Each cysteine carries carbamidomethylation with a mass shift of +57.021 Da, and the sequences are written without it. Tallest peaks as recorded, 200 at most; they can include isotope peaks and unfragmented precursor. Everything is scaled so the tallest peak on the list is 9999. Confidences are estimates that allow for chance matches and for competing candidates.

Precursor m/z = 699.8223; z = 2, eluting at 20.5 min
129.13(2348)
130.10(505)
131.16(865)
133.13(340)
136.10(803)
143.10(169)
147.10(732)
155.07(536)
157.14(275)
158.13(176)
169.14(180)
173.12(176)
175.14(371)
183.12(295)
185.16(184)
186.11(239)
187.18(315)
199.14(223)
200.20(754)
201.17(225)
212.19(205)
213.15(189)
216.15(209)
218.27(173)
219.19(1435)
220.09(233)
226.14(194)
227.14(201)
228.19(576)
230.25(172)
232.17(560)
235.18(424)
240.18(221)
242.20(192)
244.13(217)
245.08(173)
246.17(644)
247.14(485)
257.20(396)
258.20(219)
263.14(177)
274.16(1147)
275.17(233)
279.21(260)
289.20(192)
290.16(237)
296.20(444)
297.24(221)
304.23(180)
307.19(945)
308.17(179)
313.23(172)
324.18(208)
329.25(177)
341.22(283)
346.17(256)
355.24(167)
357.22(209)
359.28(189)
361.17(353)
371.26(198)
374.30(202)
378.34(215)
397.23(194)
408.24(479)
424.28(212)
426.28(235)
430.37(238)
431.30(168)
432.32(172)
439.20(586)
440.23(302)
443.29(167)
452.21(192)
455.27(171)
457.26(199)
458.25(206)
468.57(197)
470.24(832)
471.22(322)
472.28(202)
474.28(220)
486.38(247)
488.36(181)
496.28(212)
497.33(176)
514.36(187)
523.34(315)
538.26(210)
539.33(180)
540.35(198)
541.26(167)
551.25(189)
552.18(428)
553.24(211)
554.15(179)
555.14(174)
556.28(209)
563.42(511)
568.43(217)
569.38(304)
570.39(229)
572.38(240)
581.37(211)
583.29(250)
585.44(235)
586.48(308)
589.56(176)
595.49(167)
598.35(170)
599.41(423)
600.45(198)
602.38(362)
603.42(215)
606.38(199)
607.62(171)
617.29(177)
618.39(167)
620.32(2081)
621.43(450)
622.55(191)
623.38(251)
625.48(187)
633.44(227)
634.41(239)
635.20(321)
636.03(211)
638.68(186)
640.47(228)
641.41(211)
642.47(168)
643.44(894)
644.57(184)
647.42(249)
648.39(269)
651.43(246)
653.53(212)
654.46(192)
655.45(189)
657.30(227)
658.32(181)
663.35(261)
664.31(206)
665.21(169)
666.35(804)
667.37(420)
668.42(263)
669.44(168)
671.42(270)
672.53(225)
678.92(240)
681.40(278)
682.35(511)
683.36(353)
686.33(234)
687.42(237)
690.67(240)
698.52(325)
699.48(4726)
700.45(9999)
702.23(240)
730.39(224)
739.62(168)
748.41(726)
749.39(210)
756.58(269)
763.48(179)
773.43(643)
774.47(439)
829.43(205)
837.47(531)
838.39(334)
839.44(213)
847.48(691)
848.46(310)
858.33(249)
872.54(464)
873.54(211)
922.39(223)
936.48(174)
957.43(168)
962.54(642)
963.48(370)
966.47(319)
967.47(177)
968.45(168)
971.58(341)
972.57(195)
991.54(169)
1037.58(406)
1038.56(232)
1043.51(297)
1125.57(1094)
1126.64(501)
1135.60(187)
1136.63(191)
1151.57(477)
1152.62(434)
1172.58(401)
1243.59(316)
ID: LCYDVKPDTCK [99%]
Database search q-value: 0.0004
From protein: ShKT domain-containing protein (A0A913XNP8)
Protein positions: 160-170
Species: Exaiptasia diaphana
Observed mass: 1397.630 Da
Order not shown by the fragments: none
Assigned peaks:
- y1, 147.10
- y2, 307.19
- y3, 408.24
- y4, 523.34
- y5, 620.32
- y6, 748.41
- y7, 847.48
- y8, 962.54
- y9, 1125.57
- y10²⁺, 643.44
- b2, 274.16
- b4, 552.18
- b8, 991.54
- y1-H2O, 129.13
- y2-H2O, 289.20
- y2-NH3, 290.16
- a2, 246.17
- imm Y, 136.10
- b4 13C, 553.24
- y5 13C, 621.43
- y6 13C, 749.39
- y9 13C, 1126.64

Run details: The sample originates from Exaiptasia diaphana. Sample conditions: material: host tissue fraction (symbionts removed). The digesting enzyme was trypsin. Precursors were fragmented using HCD; instrument: Orbitrap Fusion Lumos. Fragment masses are of low resolution, good to about 0.5 m/z.